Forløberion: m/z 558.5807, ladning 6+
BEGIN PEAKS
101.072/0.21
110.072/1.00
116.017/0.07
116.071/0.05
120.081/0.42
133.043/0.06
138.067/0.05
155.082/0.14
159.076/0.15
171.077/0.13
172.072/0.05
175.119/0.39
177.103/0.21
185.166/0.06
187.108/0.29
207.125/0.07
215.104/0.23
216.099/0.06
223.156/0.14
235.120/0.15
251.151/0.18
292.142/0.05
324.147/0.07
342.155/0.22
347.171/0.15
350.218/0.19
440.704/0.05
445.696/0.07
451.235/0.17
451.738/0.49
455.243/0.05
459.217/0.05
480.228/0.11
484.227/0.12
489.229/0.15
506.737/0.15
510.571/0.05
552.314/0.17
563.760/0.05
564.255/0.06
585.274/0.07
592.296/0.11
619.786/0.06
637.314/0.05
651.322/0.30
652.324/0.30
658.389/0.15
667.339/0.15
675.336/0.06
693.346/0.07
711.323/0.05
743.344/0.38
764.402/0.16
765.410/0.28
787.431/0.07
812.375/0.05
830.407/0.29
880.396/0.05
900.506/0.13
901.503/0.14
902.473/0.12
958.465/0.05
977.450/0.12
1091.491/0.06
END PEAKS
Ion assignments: 110.072 immonium H, 120.081 immonium F, 133.043 immonium C(cam), 155.082 int(GP), 159.076 int(SA), 172.072 int(NG), 175.119 y1, 177.103 a2, 207.125 int(PH-CO), 216.099 int(NT), 223.156 int(HI-CO), 235.120 int(PH), 251.151 int(HI), 292.142 int(GPH), 324.147 b3-H2O, 342.155 b3, 347.171 y3, 440.704 y8^2, 455.243 b4, 459.217 y12^3, 480.228 y9-H2O^2, 484.227 y4, 489.229 y9^2, 506.737 b9^2, 510.571 y14^3, 563.760 b10^2, 585.274 y5, 592.296 b5, 619.786 y11^2, 675.336 b6-H2O, 693.346 b6, 743.344 y7, 880.396 y8, 977.450 y9, 1091.491 y10
Peptide call: GFHIHTFGDNTNGC(cam)TSAGPHFNPHGTTHGDR
Confidence in the match: 99%
Modified residues: carbamidomethylation on C14
Precursor error: -3.0 ppm
Explained intensity: 54%
Backbone bonds with an ion: 17 of 30
Protein: Superoxide dismutase [Cu-Zn] (sod-1, P07509)
Position in protein: 45-75
Order not fixed by the main ion series: G1-H3, F7-D9, T11-A17, G18-P19, G25-T26, G29-D30

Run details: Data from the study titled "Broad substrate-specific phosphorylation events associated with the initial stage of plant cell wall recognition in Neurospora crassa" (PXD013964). This sample is of Neurospora crassa origin. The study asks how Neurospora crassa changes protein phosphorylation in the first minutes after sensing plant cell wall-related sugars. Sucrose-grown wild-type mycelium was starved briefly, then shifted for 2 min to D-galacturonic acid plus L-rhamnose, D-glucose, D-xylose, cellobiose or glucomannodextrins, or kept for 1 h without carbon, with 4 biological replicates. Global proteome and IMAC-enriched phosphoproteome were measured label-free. Sample conditions: strain: FGSC 2489; genotype: wild type; medium: Vogel's salts, pre-grown on 2% sucrose; treatment: cellobiose; dose: 0.5%; time: 2 minute. Protease for the digest: trypsin. Instrument of acquisition: Q Exactive.